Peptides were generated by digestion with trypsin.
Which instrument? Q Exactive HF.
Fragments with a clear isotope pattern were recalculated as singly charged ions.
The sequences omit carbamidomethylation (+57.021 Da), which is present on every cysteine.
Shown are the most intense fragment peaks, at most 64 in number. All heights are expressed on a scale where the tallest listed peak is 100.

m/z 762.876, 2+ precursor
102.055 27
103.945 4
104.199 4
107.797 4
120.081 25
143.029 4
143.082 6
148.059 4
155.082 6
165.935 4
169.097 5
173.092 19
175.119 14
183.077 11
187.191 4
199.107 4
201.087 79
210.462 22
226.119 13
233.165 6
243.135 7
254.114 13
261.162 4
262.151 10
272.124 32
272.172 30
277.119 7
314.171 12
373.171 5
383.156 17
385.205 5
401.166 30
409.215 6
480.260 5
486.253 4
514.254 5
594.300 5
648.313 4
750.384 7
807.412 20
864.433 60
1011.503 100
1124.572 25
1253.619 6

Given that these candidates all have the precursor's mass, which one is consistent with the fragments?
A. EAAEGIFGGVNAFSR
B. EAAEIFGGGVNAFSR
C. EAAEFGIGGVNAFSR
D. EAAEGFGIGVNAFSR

EAAEIFGGGVNAFSR, candidate B. Matched fragment ions of the b and y series: 12 for A, 15 for B, 12 for C and 11 for D.

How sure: 99%
Peak annotations: 102.055 (a(1)), 120.081 (imm(F)), 143.082 (int(AA)), 173.092 (a(2)), 175.119 (y(1)), 183.077 (b(2)-18), 201.087 (b(2)), 233.165 (int(IF-28)), 243.135 (int(EI)), 254.114 (b(3)-18), 261.162 (int(IF)), 262.151 (y(2)), 272.124 (b(3)), 314.171 (int(AEI)), 373.171 (a(4)), 383.156 (b(4)-18), 385.205 (int(AAEI)), 401.166 (b(4)), 409.215 (y(3)), 480.260 (y(4)), 486.253 (a(5)), 514.254 (b(5)), 594.300 (y(5)), 750.384 (y(7)), 807.412 (y(8)), 864.433 (y(9)), 1011.503 (y(10)), 1124.572 (y(11)), 1253.619 (y(12))